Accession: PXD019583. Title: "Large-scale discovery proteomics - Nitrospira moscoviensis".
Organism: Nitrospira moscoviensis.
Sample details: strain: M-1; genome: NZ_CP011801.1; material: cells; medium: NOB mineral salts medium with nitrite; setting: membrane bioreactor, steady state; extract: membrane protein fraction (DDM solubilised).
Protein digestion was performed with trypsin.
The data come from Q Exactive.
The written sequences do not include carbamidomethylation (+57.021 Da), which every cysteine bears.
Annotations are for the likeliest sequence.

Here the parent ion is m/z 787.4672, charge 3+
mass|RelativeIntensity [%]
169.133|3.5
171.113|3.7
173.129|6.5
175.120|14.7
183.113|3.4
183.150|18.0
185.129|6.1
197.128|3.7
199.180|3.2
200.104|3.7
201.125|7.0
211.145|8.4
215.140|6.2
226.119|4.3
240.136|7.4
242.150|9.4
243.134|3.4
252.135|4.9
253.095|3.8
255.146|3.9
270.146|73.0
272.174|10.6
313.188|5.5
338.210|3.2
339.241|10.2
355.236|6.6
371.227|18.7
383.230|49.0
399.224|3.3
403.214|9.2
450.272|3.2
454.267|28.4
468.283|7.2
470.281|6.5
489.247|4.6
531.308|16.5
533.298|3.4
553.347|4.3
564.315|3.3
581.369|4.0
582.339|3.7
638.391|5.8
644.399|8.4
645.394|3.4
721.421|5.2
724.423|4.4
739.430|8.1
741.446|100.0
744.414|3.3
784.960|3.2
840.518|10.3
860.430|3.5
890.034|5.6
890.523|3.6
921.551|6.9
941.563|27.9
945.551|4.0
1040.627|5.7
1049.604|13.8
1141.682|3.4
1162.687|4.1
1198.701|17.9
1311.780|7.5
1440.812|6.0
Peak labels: 175.12 [y1], 272.17 [y2], 403.21 [y3], 531.31 [y4], 644.40 [y5], 741.45 [y6], 371.23 [y6++], 840.52 [y7], 941.56 [y8], 1040.63 [y9], 1141.68 [y10], 1198.70 [y11], 1311.78 [y12], 784.96 [y14++], 890.03 [y16++], 270.15 [b2], 383.23 [b3], 454.27 [b4], 1049.60 [b9], 1162.69 [b10], 255.15 [y2-NH3], 724.42 [y6-NH3], 945.55 [y17-NH3++], 252.14 [b2-H2O], 564.32 [b5-H2O], 242.15 [a2], 355.24 [a3], 169.13 [int VP-CO], 171.11 [int LG], 173.13 [int TV-CO], 183.11 [int TV-H2O], 183.15 [int PI-CO], 185.13 [int LA], 197.13 [int VP], 200.10 [int AQ], 201.13 [int TV], 211.15 [int PI], 215.14 [int EL-CO], 226.12 [int QP], 243.13 [int EL], 313.19 [int QLA], 339.24 [int PIK], 468.28 [int PIKE], 470.28 [int PIKM], 581.37 [int PIKEL], 638.39 [int PIKELG]
Candidate: [Formyl]-IQLAQPIKELGTVTVPIKMPR
How sure: 90%
Elemental formula: C107H186N28O29S | Explained intensity: 88% | Backbone bonds with an ion: 17 of 20 | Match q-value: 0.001 | Source protein: Large ribosomal subunit protein bL9 (rplI, A0A0K2G6G8) | Location: 114-134 | Neutral mass: 2359.380 Da | Residues whose order the peaks leave open: I1-Q2, P6-I7, K8-E9